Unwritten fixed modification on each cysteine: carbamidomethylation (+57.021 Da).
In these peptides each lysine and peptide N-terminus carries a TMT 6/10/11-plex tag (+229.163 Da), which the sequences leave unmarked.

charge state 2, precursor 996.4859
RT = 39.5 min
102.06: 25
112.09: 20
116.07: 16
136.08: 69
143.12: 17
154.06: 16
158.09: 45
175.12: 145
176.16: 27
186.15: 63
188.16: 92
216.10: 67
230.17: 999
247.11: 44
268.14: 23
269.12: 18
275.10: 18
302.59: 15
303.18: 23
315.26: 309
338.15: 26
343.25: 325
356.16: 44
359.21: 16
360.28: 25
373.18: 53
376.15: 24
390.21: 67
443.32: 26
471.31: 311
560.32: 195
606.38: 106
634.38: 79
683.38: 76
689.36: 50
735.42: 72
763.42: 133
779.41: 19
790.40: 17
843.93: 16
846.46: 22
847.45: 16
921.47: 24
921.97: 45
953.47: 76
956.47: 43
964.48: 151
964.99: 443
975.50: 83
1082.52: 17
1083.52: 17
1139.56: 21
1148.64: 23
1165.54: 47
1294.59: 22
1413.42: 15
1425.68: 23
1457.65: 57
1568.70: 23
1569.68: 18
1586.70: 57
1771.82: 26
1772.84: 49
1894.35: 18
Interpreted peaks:
* 230.17 = cleaved tag
* 343.25 = b1
* 471.31 = b2
* 315.26 = a1
* 560.32 = y5
* 964.48 = precursor-CH4SO²⁺
* 175.12 = y1
* 763.42 = b4
* 606.38 = a3
* 975.50 = b6-CH4SO
* 634.38 = b3
* 953.47 = y8
* 735.42 = a4
* 136.08 = immonium Y
* 390.21 = y3
* 216.10 = internal SQ
* 1457.65 = y12-CH4SO
* 373.18 = y3-NH3
* 689.36 = y6
* 1165.54 = y10-CH4SO
* 158.09 = y1-NH3
* 443.32 = a2
* 102.06 = immonium E
* 1425.68 = b10-CH4SO
* 303.18 = y2
* 1294.59 = y11-CH4SO
* 846.46 = b5-CH4SO
* 112.09 = immonium R-NH3
* 790.40 = y7
* 1082.52 = y9
* 1083.52 = y9 13C
ID: IQYEM[Oxidation]EYTEGISQR, probability 99%
Modified residues: oxidation on M5
Elemental formula: C83[13C]4H135N20[15N]O30S
Calculated monoisotopic mass: 1990.9509 Da
Precursor mass error: +3.2 ppm
Share of listed intensity explained: 72%
Bond coverage: 12 of 13
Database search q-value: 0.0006
Precursor neutral mass: 1990.957 Da
Stretches of unproven order: G10-I11

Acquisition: Sample organism: Mus musculus. The sample: strain: C57BL/6 background; material: tibialis anterior muscle; health: mixed: healthy and Duchenne muscular dystrophy models; time: 80 weeks of age; multiplexed genotypes: wild type, mdx, mdx52 (3 mice each); fraction: IEF fraction 34. The digestion used trypsin. Instrument: Q Exactive; fragmentation: HCD.